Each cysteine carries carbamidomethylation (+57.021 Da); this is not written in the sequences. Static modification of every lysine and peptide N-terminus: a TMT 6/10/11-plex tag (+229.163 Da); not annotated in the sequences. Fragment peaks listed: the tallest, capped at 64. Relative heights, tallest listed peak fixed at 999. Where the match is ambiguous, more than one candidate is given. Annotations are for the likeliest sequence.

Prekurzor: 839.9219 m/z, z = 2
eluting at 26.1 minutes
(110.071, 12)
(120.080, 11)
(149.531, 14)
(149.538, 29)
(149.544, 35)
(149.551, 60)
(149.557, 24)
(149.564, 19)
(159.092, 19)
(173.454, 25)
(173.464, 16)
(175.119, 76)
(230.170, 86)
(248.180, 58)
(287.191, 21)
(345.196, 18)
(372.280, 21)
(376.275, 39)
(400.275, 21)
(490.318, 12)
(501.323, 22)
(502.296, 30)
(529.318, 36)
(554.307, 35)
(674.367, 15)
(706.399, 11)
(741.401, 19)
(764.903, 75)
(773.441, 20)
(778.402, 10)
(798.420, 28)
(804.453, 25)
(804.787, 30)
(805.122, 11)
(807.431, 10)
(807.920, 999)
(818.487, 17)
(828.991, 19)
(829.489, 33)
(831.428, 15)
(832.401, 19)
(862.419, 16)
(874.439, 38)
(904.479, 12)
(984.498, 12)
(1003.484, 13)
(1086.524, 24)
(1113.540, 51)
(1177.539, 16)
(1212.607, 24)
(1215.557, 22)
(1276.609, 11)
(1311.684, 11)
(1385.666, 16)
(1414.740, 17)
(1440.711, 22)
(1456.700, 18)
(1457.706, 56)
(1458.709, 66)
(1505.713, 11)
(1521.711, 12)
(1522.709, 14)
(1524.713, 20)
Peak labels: 175.119 (y1 +R); 502.296 (y4 +VVE); 874.439 (y7 +GWE); 1003.484 (y8 +E); 287.191 (b1 +G); 400.275 (b2 +L); 529.318 (b3 +E); 862.419 (b6 +M(+15.99)EG); 1177.539 (b8 +WE); 1276.609 (b9 +V); 1086.524 (y9-CH4SO); 1215.557 (y10-CH4SO); 741.401 (b5-CH4SO); 798.420 (b6-CH4SO); 984.498 (b7-CH4SO); 1113.540 (b8-CH4SO); 1212.607 (b9-CH4SO); 1311.684 (b10-CH4SO); 1440.711 (b11-CH4SO); 372.280 (a2); 501.323 (a3); 807.920 (prec-CH4SO^2); 159.092 (immonium W); 230.170 (cleaved tag)
Hits:
  GLEM(+15.99)EGWEVVER - 0.90
PTMs: oxidation on M4
Elemental formula: C70[13C]4H116N17[15N]O24S
Precursor error: +3.4 ppm
Share of listed intensity explained: 63%
Bond coverage: 9 of 11
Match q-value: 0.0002
Organism: Homo sapiens
Neutral mass: 1677.829 Da

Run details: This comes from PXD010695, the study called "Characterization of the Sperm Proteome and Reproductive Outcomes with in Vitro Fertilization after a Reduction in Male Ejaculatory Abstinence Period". Organism of origin: Homo sapiens. The sample: material: sperm from semen; clinical group: normal. Proteolytic enzyme: trypsin. MS2 spectra: HCD, acquired on Orbitrap Fusion.